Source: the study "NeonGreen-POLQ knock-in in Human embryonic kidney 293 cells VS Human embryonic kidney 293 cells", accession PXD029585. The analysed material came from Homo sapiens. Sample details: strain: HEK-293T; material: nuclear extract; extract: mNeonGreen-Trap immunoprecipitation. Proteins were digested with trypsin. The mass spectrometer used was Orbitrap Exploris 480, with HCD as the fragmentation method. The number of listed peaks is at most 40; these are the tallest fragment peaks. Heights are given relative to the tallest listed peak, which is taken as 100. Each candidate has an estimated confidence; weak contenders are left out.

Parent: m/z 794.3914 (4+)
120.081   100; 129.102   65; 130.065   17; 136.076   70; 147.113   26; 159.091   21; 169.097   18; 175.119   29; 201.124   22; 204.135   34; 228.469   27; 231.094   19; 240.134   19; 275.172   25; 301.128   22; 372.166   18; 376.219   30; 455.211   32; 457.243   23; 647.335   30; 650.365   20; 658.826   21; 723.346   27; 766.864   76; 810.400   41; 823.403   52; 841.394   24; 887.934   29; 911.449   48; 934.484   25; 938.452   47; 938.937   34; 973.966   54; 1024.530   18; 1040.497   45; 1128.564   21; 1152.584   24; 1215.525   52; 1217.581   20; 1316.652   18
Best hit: EKAQPLEDLAGFTELSETSGHTQESLTAGK, 99%
Modifications: none
Chemical formula: C135H216N36O52
Error: +0.0 ppm
Explained intensity: 62%
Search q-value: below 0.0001
From protein: Proliferation marker protein Ki-67 (MKI67, P46013)
Protein positions: 2671-2700
Species: Homo sapiens
Annotation:
120.081   100 (F immonium); 129.102   65 (y1-H2O+); 130.065   17 (?); 136.076   70 (?); 147.113   26 (y1+); 159.091   21 (?); 169.097   18 (?); 175.119   29 (?); 201.124   22 (internal-LS); 204.135   34 (y2+); 228.469   27 (?); 231.094   19 (?); 240.134   19 (b2-H2O+); 275.172   25 (y3+); 301.128   22 (?); 372.166   18 (?); 376.219   30 (y4+); 455.211   32 (internal-PLED); 457.243   23 (b4+); 647.335   30 (?); 650.365   20 (?); 658.826   21 (y13++); 723.346   27 (y14++); 766.864   76 (y15++); 810.400   41 (?); 823.403   52 (y16++); 841.394   24 (?); 887.934   29 (y17++); 911.449   48 (b8+); 934.484   25 (y9+); 938.452   47 (y18++); 938.937   34 (?); 973.966   54 (?); 1024.530   18 (b9+); 1040.497   45 (y20++); 1128.564   21 (y11+); 1152.584   24 (b11+); 1215.525   52 (?); 1217.581   20 (?); 1316.652   18 (y13+)